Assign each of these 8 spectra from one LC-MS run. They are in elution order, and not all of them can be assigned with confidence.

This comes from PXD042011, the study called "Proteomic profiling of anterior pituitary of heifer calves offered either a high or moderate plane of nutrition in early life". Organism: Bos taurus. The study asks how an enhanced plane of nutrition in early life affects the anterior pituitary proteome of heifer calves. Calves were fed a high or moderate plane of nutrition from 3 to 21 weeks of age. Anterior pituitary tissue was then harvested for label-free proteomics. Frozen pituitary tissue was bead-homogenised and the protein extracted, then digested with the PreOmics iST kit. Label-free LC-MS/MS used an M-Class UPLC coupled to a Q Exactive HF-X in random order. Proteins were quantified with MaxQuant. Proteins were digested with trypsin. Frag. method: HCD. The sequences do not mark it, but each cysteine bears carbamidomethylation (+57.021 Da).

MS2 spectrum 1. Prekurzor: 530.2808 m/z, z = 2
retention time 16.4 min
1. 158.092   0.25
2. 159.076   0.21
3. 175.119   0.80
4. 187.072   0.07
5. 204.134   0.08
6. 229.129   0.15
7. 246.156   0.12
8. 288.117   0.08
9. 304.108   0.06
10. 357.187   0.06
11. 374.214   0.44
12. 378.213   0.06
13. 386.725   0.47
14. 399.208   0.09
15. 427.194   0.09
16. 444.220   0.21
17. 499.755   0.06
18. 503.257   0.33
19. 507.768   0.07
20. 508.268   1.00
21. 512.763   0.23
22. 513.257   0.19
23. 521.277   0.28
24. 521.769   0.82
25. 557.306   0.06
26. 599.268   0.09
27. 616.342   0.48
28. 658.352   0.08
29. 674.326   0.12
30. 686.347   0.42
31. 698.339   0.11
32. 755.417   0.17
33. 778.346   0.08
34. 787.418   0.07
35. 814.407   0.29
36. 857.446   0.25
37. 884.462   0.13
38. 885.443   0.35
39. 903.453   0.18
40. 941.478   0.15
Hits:
1. TGERLEQAR (confident)
Elemental formula: C42H74N16O16
Error: +0.2 ppm
Cleavages seen: 7 of 8
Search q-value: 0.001
Identified fragments: [(158.092, "y1-NH3"), (159.076, "b2"), (175.119, "y1"), (187.072, "int. GE"), (229.129, "y2-NH3"), (246.156, "y2"), (288.117, "b3"), (357.187, "y3-NH3"), (374.214, "y3"), (378.213, "y6-NH3²⁺"), (386.725, "y6²⁺"), (427.194, "b4-NH3"), (444.220, "b4"), (503.257, "y4"), (521.277, "parent-H2O²⁺"), (521.769, "parent-NH3²⁺"), (557.306, "b5"), (616.342, "y5"), (658.352, "a6"), (686.347, "b6"), (755.417, "y6-NH3"), (814.407, "b7"), (857.446, "a8"), (884.462, "y7-NH3"), (885.443, "b8"), (941.478, "y8-NH3")]

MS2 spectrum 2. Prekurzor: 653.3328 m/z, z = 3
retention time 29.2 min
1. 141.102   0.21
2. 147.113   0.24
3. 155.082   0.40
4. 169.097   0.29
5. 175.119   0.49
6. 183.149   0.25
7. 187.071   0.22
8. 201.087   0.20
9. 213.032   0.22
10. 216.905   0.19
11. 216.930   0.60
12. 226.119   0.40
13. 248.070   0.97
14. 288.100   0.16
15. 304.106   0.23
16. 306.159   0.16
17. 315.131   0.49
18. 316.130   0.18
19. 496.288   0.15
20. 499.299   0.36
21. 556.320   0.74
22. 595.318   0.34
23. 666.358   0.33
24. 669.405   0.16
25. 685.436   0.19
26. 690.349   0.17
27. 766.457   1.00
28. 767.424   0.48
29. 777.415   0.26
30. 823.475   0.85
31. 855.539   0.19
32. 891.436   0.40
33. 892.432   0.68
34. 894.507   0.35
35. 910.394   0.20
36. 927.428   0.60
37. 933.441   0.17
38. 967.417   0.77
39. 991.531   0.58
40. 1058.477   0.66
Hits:
1. SGD[Dehydrated]RGETGPAGPAGPIGPVGAR (doubtful)
2. S[Dehydrated]GDRGETGPAGPAGPIGPVGAR (doubtful)
3. SGDRGET[Dehydrated]GPAGPAGPIGPVGAR (doubtful)
These differ only in where the modification sits.
Identified fragments (best match): [(175.119, "y1"), (226.119, "int. GPA"), (496.288, "y11²⁺"), (499.299, "y5"), (556.320, "y6"), (669.405, "y7"), (766.457, "y8"), (823.475, "y9"), (892.432, "b21²⁺"), (894.507, "y10"), (910.394, "b10"), (967.417, "b11")]

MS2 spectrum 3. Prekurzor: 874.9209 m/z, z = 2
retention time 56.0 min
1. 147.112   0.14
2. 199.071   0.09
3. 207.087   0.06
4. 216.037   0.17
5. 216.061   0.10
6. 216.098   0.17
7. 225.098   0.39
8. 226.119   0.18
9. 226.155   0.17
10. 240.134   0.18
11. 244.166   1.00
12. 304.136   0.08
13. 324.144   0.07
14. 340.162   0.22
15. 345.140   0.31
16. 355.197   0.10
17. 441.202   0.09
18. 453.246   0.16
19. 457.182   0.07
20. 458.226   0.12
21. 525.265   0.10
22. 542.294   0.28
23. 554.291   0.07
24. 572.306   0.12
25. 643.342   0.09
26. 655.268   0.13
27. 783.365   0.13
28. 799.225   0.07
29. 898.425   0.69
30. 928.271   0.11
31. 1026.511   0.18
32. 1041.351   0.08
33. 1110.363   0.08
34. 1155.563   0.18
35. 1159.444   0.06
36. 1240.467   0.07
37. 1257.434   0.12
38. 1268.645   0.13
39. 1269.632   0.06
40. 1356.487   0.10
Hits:
1. TNEIVEEQYTPQNLA (fairly confident)
Elemental formula: C75H117N19O29
Error: +0.5 ppm
Cleavages seen: 5 of 14
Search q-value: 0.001
Identified fragments: [(199.071, "b2-NH3"), (216.098, "b2"), (345.140, "b3"), (441.202, "b4-NH3"), (458.226, "b4"), (525.265, "y5-NH3"), (542.294, "y5"), (643.342, "y6")]

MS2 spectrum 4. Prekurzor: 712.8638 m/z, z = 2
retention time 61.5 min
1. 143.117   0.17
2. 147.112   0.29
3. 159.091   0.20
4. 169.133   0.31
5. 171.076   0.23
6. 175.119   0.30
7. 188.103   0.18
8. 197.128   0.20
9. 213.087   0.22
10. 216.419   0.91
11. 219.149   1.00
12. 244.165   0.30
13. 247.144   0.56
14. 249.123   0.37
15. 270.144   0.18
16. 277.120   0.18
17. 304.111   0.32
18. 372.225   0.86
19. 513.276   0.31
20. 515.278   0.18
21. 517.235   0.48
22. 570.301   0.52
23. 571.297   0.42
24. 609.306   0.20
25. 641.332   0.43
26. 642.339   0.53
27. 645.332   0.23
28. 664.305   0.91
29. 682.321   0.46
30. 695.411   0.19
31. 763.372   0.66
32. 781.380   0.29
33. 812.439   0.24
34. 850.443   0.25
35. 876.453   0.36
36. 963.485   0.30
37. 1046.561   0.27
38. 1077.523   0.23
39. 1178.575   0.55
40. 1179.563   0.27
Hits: unassigned

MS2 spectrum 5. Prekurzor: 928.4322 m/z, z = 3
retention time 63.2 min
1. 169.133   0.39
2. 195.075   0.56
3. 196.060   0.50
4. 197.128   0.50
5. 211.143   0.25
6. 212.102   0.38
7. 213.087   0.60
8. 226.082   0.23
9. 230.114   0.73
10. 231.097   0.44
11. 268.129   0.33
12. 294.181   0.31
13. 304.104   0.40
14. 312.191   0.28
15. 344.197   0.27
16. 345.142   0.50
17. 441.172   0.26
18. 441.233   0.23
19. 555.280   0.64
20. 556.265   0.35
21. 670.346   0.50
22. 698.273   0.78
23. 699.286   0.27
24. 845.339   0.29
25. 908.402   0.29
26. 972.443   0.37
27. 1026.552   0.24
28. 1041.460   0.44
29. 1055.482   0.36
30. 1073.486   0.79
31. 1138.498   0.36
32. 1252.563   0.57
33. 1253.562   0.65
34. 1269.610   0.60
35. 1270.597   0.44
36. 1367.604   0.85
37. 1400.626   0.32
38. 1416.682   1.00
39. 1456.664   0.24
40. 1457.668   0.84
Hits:
1. ACKPDLSAETPVFPGNGDEQPLTENP (tentative)
Identified fragments: [(169.133, "int. PV-CO"), (197.128, "int. PV"), (211.143, "int. PL"), (212.102, "y2-H2O"), (213.087, "y2-NH3"), (230.114, "y2"), (231.097, "int. ET"), (294.181, "int. PLT-H2O"), (312.191, "int. PLT"), (344.197, "int. PVF"), (345.142, "int. TEN"), (441.172, "int. PGNGD"), (441.233, "int. PLTE"), (555.280, "y5-H2O"), (556.265, "y5-NH3"), (670.346, "y6"), (972.443, "b9"), (1055.482, "b10-H2O"), (1073.486, "b10"), (1269.610, "b12"), (1367.604, "y13"), (1416.682, "b13")]

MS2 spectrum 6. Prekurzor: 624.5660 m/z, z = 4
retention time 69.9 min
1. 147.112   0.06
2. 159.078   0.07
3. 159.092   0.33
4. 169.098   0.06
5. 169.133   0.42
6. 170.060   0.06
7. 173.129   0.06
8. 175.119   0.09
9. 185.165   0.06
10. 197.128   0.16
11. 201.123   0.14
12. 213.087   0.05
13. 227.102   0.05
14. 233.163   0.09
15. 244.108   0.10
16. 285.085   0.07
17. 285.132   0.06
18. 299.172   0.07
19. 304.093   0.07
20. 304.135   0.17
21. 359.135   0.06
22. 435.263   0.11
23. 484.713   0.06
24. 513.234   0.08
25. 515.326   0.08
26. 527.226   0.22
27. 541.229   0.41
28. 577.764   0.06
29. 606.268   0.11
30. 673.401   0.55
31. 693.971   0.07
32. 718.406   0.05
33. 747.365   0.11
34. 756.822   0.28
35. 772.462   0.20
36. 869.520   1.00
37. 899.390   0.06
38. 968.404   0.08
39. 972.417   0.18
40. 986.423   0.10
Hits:
1. RSCHPGFGSPAGWDIPVGTLVQR isolated at M+1 (confident)
Elemental formula: C110H168N34O31S
Cleavages seen: 11 of 22
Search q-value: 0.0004
Identified fragments: [(159.092, "imm W"), (169.098, "int. PA"), (169.133, "int. PV-CO"), (175.119, "y1"), (197.128, "int. PV"), (244.108, "int. GW"), (359.135, "int. GWD"), (435.263, "y8²⁺"), (484.713, "b9-H2O²⁺"), (513.234, "a4"), (515.326, "y4"), (527.226, "int. PAGWD"), (541.229, "b4"), (577.764, "b11²⁺"), (606.268, "b12²⁺"), (673.401, "y6"), (756.822, "b14²⁺"), (772.462, "y7"), (869.520, "y8"), (899.390, "b8"), (968.404, "b9-H2O"), (986.423, "b9")]

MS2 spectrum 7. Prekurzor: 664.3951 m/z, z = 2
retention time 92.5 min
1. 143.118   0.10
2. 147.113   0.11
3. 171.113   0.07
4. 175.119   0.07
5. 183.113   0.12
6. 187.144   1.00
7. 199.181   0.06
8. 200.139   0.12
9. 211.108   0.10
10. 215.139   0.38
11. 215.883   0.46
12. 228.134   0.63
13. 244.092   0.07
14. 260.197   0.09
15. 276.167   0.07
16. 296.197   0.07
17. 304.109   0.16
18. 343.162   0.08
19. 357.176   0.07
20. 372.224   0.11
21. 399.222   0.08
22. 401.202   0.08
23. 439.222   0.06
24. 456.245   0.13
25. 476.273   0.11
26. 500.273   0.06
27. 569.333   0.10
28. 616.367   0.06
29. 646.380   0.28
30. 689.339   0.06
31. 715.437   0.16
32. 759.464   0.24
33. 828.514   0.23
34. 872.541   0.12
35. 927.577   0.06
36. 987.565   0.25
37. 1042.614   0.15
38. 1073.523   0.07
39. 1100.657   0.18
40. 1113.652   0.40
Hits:
1. INIDILGISELK (confident)
Elemental formula: C60H106N14O19
Error: -0.2 ppm
Cleavages seen: 8 of 11
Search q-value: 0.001
Identified fragments: [(147.113, "y1"), (200.139, "a2"), (211.108, "b2-NH3"), (228.134, "b2"), (260.197, "y2"), (343.162, "int. NID"), (399.222, "int. DILG"), (439.222, "b4-NH3"), (456.245, "b4"), (476.273, "y4"), (569.333, "b5"), (646.380, "y6"), (759.464, "y7"), (872.541, "y8"), (987.565, "y9"), (1100.657, "y10")]

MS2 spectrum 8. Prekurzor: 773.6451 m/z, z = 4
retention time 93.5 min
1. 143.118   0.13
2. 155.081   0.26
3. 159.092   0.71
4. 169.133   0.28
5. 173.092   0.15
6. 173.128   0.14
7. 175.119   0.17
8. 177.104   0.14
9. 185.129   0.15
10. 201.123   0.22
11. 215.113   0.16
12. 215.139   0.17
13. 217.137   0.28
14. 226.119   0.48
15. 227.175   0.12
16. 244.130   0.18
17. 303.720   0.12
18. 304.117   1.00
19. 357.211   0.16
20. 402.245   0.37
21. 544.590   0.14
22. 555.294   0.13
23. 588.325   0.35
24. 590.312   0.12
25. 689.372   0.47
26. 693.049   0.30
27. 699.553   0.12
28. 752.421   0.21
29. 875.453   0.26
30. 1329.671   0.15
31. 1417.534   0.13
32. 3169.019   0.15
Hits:
1. ATALSQGSASGLWTPHHVETALWTWAVGR isolated at M+1 (fairly confident)
Elemental formula: C140H208N40O40
Cleavages seen: 8 of 28
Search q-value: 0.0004
Identified fragments: [(155.081, "b2-H2O"), (159.092, "imm W"), (173.092, "b2"), (173.128, "int. LS-CO"), (175.119, "y1"), (185.129, "int. AL"), (201.123, "int. LS"), (215.113, "y2-NH3"), (226.119, "b3-H2O"), (244.130, "b3"), (357.211, "b4"), (402.245, "y4"), (588.325, "y5"), (689.372, "y6"), (875.453, "y7")]